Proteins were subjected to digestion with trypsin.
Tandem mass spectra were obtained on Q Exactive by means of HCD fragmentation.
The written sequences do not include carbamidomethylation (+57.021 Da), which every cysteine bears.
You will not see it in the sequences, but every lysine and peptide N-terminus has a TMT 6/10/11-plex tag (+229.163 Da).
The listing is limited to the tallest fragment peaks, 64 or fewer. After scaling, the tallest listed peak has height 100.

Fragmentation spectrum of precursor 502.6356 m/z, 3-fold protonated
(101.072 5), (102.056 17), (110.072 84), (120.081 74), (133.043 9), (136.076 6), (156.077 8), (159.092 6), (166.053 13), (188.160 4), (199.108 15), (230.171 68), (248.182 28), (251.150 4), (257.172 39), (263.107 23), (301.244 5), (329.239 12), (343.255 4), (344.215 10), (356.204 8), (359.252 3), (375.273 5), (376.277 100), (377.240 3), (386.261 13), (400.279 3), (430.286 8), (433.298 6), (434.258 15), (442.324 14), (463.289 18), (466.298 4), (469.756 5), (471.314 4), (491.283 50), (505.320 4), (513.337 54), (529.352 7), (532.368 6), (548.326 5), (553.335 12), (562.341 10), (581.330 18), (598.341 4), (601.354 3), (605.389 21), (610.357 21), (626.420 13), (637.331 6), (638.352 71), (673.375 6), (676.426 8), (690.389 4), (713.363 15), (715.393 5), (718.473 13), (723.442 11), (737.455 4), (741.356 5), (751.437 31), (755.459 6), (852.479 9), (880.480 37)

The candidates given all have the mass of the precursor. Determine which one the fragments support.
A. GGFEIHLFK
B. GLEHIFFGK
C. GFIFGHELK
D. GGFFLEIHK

D.

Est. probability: 0.99
Labelled peaks:
immonium E 102.056
immonium H 110.072
immonium F 120.081
tag ion 230.171
int(IH) 251.150
y2++ 257.172
b2 344.215
y1-NH3 359.252
y1 376.277
a3 463.289
b3 491.283
y2 513.337
y8-H2O++ 601.354
y8++ 610.357
y3 626.420
b4 638.352
a5 723.442
y4-H2O 737.455
b5 751.437
y4 755.459
a6 852.479
b6 880.480